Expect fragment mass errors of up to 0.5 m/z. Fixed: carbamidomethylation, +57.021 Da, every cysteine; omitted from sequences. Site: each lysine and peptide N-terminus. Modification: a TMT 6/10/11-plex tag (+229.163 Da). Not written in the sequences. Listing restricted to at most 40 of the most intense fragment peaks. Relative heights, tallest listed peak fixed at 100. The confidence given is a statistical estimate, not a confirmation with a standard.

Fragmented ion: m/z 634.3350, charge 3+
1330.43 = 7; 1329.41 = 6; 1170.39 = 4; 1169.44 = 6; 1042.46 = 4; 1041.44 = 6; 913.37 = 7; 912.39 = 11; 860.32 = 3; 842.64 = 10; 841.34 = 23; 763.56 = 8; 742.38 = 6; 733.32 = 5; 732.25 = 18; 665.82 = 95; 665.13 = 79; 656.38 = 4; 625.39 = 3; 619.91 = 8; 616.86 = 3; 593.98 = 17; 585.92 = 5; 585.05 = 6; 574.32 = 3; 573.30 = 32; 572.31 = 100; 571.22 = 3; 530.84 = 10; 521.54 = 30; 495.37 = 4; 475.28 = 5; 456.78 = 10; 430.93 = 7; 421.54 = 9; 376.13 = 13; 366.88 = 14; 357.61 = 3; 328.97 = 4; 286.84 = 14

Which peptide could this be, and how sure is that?
YDYAVAEQCPVK (almost certain, 99%)

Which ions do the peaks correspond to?
286.84 [y3++]; 366.88 [y4++]; 376.13 [y1]; 456.78 [b6++]; 475.28 [y2]; 495.37 [y6++]; 521.54 [b7++]; 530.84 [y7++]; 571.22 [y8-H2O++]; 572.31 [y3]; 573.30 [y3 iso1]; 656.38 [b9-H2O++]; 665.13 [b9++]; 732.25 [y4]; 733.32 [y4 iso1]; 742.38 [b4]; 763.56 [b11++]; 841.34 [b5]; 860.32 [y5]; 912.39 [b6]; 913.37 [b6 iso1]; 1041.44 [b7]; 1169.44 [b8]; 1170.39 [b8 iso1]; 1329.41 [b9]

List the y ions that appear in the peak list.
y1, y2, y3, y4, y5, y6 and y7.